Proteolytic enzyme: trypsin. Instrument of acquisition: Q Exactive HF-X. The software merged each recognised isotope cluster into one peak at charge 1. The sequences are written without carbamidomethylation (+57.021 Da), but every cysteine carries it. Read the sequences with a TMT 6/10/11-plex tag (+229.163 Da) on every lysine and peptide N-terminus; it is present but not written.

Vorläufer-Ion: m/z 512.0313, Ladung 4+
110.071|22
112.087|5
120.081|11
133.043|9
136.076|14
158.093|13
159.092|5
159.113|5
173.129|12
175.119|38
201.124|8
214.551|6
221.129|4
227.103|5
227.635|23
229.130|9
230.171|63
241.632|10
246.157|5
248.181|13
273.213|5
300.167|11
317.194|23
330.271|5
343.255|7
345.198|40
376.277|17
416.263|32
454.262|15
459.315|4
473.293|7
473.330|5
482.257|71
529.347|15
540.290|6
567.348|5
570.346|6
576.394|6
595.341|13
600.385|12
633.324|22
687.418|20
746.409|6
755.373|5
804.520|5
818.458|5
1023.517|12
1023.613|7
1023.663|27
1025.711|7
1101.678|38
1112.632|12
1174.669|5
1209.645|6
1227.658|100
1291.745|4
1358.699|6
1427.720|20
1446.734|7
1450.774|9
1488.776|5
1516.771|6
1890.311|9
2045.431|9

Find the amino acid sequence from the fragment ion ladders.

For the precursor at m/z 512.0313 in charge state 4+, the neutral mass is 2044.096 Da.

y series from the C-terminal end, starting value H2O + H+ (19.018):
y1 175.119: +156.101 = R
y2 246.157: +71.038 = A
y3 317.194: +71.037 = A
y4 416.263: +99.069 = V
y5 529.347: +113.084 = L/I
y6 600.385: +71.038 = A
y7 687.418: +87.033 = S
y8 818.458: +131.040 = M
y(n) 1450.774: +632.316 = an unresolved gap
Step from the final y ion to the whole peptide (MH+): 594.33 = an unresolved gap

b ions in order from the N-terminus, measured from a proton (1.007):
b1 345.198: +344.191 = D with the terminal +229.16
b2 482.257: +137.059 = H
b3 595.341: +113.084 = L/I
b4 755.373: +160.032 = C(+57.02)
b5 1112.632: +357.259 = K(+229.16)
b6 1227.658: +115.026 = D
b7 1358.699: +131.041 = M
b9 1516.771: +158.072 = a mass that would fit A + S, or G + T

The peptide in the match is DHICKDMSALVAAR, at 2044.096 Da by calculation. The ladders do not distinguish L from I.

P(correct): 99%
Ions assigned:
1227.658  b_6
482.257  b_2
230.171  intact tag
345.198  b_1
175.119  y_1
416.263  y_4
317.194  y_3
110.071  immonium H
633.324  CKD internal
687.418  y_7
1427.720  b_8-H2O
529.347  y_5
454.262  a_2
595.341  b_3
158.093  y_1-NH3
600.385  y_6
1112.632  b_5
300.167  y_3-NH3
241.632  b_2 2+
1450.774  y_11
133.043  immonium C(cam)
229.130  y_2-NH3
473.293  KD internal
1358.699  b_7
746.409  ICKD internal
1516.771  b_9
1209.645  b_6-H2O
755.373  b_4
818.458  y_8
246.157  y_2
1488.776  a_9
112.087  immonium R-NH3
567.348  a_3